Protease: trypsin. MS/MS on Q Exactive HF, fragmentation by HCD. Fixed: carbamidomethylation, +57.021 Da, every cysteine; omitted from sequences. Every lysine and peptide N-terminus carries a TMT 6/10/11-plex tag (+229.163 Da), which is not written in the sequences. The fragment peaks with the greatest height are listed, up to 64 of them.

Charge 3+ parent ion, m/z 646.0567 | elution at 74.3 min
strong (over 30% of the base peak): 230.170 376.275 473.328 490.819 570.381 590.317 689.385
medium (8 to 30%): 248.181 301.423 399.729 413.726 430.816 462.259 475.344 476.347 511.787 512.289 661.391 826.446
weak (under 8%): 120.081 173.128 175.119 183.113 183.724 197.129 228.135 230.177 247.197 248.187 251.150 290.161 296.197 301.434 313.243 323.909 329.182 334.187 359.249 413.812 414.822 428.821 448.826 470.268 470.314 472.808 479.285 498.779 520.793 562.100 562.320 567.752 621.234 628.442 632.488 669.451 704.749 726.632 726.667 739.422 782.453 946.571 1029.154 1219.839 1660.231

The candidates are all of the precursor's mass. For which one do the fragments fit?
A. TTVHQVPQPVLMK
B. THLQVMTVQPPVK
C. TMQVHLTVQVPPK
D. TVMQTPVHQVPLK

TMQVHLTVQVPPK (C). The counts of b and y ions that match are 1 for A, 5 for B, 11 for C and 3 for D.

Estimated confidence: almost certain
Labelled peaks:
ion	m/z
VP internal	197.13
QV internal	228.14
whole tag	230.17
HL internal	251.15
TVQ internal	329.18
y1-NH3	359.25
y1	376.28
b5(2+)	413.73
b2	462.26
b6(2+)	470.27
y2	473.33
b7-H2O(2+)	511.79
b7-H2O(2+) M+1	512.29
b7(2+)	520.79
a3	562.32
y3	570.38
b3	590.32
a4	661.39
y4	669.45
b4	689.39
b5	826.45